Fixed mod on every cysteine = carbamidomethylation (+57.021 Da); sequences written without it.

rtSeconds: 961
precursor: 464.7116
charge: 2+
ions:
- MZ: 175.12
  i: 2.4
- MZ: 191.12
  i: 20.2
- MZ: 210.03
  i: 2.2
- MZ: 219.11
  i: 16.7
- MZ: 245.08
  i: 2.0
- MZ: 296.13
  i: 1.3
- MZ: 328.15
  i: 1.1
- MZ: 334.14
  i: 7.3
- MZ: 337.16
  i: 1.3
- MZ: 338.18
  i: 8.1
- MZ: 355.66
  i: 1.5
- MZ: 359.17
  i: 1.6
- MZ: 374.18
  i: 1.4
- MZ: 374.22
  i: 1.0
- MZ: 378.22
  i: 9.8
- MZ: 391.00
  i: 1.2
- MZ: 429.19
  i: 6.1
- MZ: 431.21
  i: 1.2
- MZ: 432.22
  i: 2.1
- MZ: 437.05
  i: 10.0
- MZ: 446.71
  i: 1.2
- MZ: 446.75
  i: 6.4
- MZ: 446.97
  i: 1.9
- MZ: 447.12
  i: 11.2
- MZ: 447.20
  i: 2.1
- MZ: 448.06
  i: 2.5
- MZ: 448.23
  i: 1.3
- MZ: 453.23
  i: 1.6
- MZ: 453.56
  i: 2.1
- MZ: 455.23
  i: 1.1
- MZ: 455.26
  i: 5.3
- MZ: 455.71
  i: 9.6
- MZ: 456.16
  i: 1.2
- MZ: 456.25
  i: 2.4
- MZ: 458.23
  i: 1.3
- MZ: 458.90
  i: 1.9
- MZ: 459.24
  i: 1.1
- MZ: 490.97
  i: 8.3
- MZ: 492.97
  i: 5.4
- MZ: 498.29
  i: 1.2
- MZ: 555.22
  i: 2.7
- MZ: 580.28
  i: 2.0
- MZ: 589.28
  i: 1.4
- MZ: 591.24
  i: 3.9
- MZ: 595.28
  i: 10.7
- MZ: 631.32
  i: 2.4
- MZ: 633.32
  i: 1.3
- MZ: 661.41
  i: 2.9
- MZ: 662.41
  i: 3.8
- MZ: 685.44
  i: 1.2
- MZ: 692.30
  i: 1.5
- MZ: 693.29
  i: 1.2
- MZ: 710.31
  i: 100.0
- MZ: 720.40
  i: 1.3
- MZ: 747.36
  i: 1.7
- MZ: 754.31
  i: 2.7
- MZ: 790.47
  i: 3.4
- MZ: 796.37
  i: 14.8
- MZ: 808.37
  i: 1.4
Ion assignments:
175.12  y1 +R
338.18  y2 +Y
595.28  y4 +EQ
710.31  y5 +D
355.66  y5 2+
429.19  y6 2+ +F
219.11  b2 +AF
334.14  b3 +D
591.24  b5 +EQ
754.31  b6 +Y
448.23  y3-H2O
692.30  y5-H2O
693.29  y5-NH3
191.12  a2
455.71  prec-H2O 2+
245.08  internal DE
Candidate: AFDEQYR
ID confidence: 0.99
Molecular formula: C41H57N11O14; Theoretical neutral mass: 927.4086 Da; Precursor error: +0.0 ppm; Bond coverage: 5 of 6; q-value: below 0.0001

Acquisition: The analysed material came from Staphylococcus aureus. Conditions of this sample: strain: USA300 JE2; material: cells; medium: tryptic soy agar with 100 mM MgCl2; time: 24 h growth; extract: streptavidin enrichment of probe-labelled proteins. The enzyme used for digestion was trypsin. Spectra were recorded on LTQ Orbitrap using CID fragmentation.